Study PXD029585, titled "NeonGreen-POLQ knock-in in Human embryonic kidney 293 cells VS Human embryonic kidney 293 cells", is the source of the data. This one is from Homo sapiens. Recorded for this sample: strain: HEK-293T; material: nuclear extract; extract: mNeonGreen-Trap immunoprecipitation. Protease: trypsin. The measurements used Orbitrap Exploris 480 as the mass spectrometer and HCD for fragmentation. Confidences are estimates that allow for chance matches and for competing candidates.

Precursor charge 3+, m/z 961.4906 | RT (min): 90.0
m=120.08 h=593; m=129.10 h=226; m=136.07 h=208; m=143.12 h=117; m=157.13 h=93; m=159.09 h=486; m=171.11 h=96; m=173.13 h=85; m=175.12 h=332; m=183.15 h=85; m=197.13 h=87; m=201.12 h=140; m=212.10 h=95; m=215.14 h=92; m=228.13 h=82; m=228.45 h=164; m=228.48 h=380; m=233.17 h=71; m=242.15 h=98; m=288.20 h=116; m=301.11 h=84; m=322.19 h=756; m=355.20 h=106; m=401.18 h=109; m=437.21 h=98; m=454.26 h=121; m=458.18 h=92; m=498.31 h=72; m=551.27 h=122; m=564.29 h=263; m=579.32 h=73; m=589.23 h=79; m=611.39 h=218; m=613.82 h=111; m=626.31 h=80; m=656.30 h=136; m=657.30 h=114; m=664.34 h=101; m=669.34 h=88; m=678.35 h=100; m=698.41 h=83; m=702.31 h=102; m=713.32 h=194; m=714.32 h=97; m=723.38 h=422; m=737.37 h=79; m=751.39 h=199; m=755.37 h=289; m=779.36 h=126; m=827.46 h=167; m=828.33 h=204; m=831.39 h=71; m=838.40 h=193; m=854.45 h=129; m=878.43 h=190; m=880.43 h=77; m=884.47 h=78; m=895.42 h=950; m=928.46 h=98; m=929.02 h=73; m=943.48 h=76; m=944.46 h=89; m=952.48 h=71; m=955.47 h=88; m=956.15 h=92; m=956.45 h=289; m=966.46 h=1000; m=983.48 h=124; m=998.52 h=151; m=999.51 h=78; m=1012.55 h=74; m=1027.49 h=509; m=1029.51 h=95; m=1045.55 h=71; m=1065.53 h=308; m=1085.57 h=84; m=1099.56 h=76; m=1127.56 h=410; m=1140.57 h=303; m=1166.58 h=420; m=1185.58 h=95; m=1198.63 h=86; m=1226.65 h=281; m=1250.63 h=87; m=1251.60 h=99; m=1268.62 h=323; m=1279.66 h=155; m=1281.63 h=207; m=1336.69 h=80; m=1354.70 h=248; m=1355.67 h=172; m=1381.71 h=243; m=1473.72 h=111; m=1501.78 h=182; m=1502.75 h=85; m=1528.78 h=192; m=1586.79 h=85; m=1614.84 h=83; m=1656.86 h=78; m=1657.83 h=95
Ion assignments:
ion	m/z
b2-NH3(2+)	120.08
y1	175.12
internal EGN	301.11
y2	322.19
y3	437.21
b4	498.31
b10(2+)	564.29
b5	611.39
b11(2+)	613.82
y10-NH3(2+)	626.31
b12-NH3(2+)	669.34
b6	698.41
y5	713.32
b13(2+)	751.39
b7	827.46
y7	956.45
b9	998.52
y8	1027.49
b19(2+)	1085.57
b10	1127.56
y9	1140.57
b11	1226.65
y10-H2O	1250.63
y10-NH3	1251.60
y10	1268.62
b12-H2O	1336.69
b12	1354.70
y11	1381.71
b13	1501.78
y12	1528.78
b14	1614.84
y13	1656.86
Suggested sequence: RVEILSEGNEVQFIQLAKDFEDFR
How sure: 99%
Close rivals: nothing close
Error: -3.8 ppm; Bond coverage: 17 of 23; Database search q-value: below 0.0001; Protein match: Rac GTPase-activating protein 1 (RACGAP1, Q9H0H5); Protein positions: 18-41; Organism: Homo sapiens